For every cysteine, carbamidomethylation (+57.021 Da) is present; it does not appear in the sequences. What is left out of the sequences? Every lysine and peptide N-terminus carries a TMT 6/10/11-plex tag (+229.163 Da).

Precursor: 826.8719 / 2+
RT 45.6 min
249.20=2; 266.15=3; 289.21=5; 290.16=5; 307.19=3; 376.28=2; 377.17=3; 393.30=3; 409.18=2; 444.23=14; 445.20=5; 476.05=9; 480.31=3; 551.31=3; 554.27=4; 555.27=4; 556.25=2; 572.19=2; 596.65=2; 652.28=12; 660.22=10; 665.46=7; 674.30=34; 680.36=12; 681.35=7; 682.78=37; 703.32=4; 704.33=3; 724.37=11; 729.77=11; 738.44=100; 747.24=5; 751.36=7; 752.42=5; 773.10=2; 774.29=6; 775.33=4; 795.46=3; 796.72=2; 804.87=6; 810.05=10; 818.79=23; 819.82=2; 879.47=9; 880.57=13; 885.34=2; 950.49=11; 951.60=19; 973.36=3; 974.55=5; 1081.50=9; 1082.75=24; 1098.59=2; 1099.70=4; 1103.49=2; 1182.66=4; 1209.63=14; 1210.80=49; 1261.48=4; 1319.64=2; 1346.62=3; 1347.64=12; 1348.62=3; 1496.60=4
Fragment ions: y2 = 307.19, y3 = 444.23, y4 = 572.19, y5 = 703.32, y6 = 774.29, y8 = 973.36, b1 = 393.30, b2 = 480.31, b3 = 551.31, b4 = 680.36, b5 = 751.36, b6 = 879.47, b7 = 950.49, b8 = 1081.50, b9 = 1209.63, b10 = 1346.62, b10^2+ = 674.30, y4-H2O = 554.27, y4-NH3 = 555.27, y7-NH3 = 885.34, a4 = 652.28, prec-NH3^2+ = 818.79, y3 13C = 445.20, y4-NH3 13C = 556.25
Assignment: YSAEAQAMQHQC
Certainty: firm
Also possible: nothing close
Share of listed intensity explained: 32%
Organism: Homo sapiens
Precursor neutral mass: 1651.729 Da
Termini: one end was not made by the enzyme

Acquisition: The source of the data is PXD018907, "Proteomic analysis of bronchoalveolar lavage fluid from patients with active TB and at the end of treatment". The sample derives from Homo sapiens. Conditions of this sample: material: bronchoalveolar lavage fluid supernatant; mixed groups: active TB pretreatment and end of treatment in one TMT set; extract: albumin and IgG depleted, C18 StageTip fractionated peptides; fraction: fraction 2. The protein sample was treated with trypsin for digestion. The fragmentation method was CID, and the measurements were made on Orbitrap Fusion Lumos. Fragment tolerance: 0.5 m/z.